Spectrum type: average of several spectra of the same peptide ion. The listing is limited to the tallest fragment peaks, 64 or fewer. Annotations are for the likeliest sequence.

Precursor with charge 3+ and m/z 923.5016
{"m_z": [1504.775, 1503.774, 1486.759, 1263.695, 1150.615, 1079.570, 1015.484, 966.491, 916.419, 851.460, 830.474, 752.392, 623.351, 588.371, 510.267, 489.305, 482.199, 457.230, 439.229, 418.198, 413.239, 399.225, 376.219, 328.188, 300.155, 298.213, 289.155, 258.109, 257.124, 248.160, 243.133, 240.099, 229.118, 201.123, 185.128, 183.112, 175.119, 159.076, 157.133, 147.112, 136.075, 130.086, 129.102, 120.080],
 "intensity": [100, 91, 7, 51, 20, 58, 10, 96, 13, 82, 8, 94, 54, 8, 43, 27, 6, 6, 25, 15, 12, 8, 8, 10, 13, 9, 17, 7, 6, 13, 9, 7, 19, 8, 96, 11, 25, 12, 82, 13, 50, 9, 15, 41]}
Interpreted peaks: 136.075 = imm. Y | 157.133 = LA-CO internal | 175.119 = y1 | 185.128 = LA internal | 201.123 = LD-CO internal | 229.118 = LD internal | 240.099 = QE-H2O internal | 243.133 = EL internal | 258.109 = QE internal | 298.213 = LAL internal | 300.155 = ALD internal | 328.188 = LDV internal | 399.225 = ALDV internal | 413.239 = LALD internal | 439.229 = y3 | 457.230 = LDVE internal | 510.267 = y4 | 623.351 = y5 | 752.392 = y6 | 851.460 = y7 | 966.491 = y8 | 1079.570 = y9 | 1150.615 = y10 | 1263.695 = y11
Putative IDs:
- LLKEYQELM(+15.99)NVKLALDVEIATYR	high
Mods: oxidation on M9 | Molecular formula: C125H206N30O38S | Theoretical neutral mass: 2767.4830 Da

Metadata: The analysed material came from Homo sapiens. The peptide ions were fragmented by HCD.